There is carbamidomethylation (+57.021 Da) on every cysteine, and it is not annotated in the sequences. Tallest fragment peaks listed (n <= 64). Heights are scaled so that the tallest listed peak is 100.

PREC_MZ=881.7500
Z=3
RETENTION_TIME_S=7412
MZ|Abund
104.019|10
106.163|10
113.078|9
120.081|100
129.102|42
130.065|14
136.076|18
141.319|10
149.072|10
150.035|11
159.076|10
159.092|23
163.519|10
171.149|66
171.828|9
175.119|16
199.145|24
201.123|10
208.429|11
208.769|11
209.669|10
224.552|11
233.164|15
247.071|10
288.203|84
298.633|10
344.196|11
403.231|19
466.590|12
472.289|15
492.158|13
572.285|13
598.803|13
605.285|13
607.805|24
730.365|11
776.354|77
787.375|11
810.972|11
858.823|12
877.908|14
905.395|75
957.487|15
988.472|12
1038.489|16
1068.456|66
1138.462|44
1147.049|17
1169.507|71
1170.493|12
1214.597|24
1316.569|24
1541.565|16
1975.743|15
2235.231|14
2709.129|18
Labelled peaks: 175.119 y_1 +R | 288.203 y_2 +I | 403.231 y_3 +D | 605.285 y_5 +SN(+0.98) | 776.354 y_7 +GN | 905.395 y_8 +E | 1068.456 y_9 +Y | 1169.507 y_10 +T | 1316.569 y_11 +F | 199.145 b_2 +VV | 957.487 b_9 | 572.285 b_10++ +W | 1214.597 b_11 +A | 607.805 b_11++ | 598.803 b_11-H2O++ | 171.149 a_2 | 201.123 int(VT) | 120.081 imm(F) | 136.076 imm(Y) | 159.092 imm(W)
Plausible peptides:
#1 VVTEKSPTDWALFTYEGNSN(+0.98)DIR (prob. 0.90)
PTMs: deamidation on N20
Elemental formula: C117H175N29O41
Precursor mass error: -8.3 ppm
Cleavages seen: 13 of 22
Order taken from the database: T3-D9, G17-N18, S19-N20

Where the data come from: Species sampled: Homo sapiens. Conditions of this sample: strain: K562; material: cytoplasmic fraction; extract: total protein; method: nanoLC-MS/MS Q Exactive Plus, data-dependent. Proteins were cut into peptides with trypsin. The fragments were produced by HCD.